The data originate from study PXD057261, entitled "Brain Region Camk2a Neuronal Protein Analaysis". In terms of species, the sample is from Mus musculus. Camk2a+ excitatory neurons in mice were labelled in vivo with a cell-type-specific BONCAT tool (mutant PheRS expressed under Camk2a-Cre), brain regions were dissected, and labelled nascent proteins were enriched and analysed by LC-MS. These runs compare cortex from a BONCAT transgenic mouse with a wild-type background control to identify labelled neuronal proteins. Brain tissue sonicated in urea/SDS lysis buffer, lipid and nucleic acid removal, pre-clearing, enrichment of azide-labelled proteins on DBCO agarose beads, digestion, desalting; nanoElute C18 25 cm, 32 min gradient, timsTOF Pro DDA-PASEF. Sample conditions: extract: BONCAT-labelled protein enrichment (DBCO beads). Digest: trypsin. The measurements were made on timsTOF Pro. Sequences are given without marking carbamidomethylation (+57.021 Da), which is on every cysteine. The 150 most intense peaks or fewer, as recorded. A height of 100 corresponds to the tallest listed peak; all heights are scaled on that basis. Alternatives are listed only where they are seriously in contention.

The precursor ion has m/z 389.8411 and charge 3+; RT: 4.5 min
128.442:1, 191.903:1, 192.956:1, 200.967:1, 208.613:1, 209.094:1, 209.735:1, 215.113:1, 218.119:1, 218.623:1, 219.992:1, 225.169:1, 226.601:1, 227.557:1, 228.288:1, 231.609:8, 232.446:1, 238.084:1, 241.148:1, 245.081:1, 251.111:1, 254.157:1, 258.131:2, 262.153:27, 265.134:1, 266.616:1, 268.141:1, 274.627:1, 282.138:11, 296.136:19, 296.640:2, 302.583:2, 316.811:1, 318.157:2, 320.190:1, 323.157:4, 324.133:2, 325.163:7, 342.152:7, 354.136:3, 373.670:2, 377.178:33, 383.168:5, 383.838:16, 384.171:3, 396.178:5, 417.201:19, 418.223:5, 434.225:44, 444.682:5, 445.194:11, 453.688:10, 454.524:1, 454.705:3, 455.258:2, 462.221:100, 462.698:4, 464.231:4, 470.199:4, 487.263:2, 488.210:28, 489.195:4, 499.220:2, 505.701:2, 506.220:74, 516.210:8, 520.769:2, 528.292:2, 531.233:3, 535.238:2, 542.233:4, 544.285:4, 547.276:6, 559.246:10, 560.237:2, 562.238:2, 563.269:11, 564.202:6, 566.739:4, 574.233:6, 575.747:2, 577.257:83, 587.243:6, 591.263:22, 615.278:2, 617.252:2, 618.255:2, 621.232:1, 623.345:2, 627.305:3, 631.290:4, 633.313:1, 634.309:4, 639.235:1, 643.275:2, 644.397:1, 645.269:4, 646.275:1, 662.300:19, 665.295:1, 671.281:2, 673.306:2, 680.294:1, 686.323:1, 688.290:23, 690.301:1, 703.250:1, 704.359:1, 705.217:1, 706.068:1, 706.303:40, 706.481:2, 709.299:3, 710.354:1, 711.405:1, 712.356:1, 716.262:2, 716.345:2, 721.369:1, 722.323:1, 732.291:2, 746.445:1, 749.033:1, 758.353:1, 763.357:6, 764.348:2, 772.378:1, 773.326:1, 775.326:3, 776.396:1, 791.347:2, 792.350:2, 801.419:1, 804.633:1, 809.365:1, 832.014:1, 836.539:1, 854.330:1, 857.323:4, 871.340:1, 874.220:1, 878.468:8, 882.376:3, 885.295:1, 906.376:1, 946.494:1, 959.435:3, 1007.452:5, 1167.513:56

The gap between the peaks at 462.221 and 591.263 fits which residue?
Here the gap is 129.042, a match for glutamate (E) with its residue mass of 129.043.

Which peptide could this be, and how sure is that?
(pyro)-QRGHEAEDSR
P(correct): 99%
Lower-ranked matches: none found

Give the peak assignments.
251.11 (b2-NH3), 262.15 (y2), 268.14 (b2), 296.14 (b5++), 296.64 (b5++ isotope), 324.13 (int. GHE), 325.16 (b3), 377.18 (y3), 383.84 (parent-H2O+++), 384.17 (parent-H2O+++ isotope), 396.18 (b7++), 434.23 (a4), 444.68 (b8-H2O++), 445.19 (b4-NH3), 453.69 (b8++), 462.22 (b4), 488.21 (y4-H2O), 489.20 (y4-NH3), 506.22 (y4), 559.25 (y5-H2O), 560.24 (y5-NH3), 563.27 (a5), 574.23 (b5-NH3), 577.26 (y5), 591.26 (b5), 634.31 (a6), 645.27 (b6-NH3), 646.28 (b6-NH3 isotope), 662.30 (b6), 688.29 (y6-H2O), 706.30 (y6), 773.33 (b7-H2O), 791.35 (b7), 792.35 (b7 isotope), 882.38 (y8-H2O), 906.38 (b8), 1167.51 (parent)